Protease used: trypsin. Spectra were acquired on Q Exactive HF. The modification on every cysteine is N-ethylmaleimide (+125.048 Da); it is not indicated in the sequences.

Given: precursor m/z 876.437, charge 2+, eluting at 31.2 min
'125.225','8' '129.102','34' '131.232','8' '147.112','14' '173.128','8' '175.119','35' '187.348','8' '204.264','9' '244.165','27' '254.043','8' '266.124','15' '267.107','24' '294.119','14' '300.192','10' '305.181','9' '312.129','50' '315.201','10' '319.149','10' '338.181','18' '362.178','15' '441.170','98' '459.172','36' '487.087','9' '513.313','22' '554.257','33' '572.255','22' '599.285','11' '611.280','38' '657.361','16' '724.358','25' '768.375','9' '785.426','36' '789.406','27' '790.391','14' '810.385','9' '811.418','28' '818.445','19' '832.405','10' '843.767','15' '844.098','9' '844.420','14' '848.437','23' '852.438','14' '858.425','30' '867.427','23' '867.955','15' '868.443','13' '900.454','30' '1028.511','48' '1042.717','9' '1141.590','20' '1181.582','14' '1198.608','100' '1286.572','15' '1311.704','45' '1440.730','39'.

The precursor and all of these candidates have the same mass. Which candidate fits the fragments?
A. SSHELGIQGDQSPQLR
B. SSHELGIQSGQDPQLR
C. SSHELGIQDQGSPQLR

C - SSHELGIQDQGSPQLR. Matches among the b and y ions: 15 for A, 15 for B and 17 for C.

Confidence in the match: near certain, 99%
Peak annotations: 175.119 is y1 | 267.107 is internal HE | 294.119 is b3-H2O | 312.129 is b3 | 441.170 is b4 | 513.313 is y4 | 554.257 is b5 | 611.280 is b6 | 657.361 is y6 | 724.358 is b7 | 785.426 is y7 | 789.406 is y14²⁺ | 852.438 is b8 | 867.427 is precursor-H2O²⁺ | 900.454 is y8 | 1028.511 is y9 | 1141.590 is y10 | 1181.582 is y11-NH3 | 1198.608 is y11 | 1311.704 is y12 | 1440.730 is y13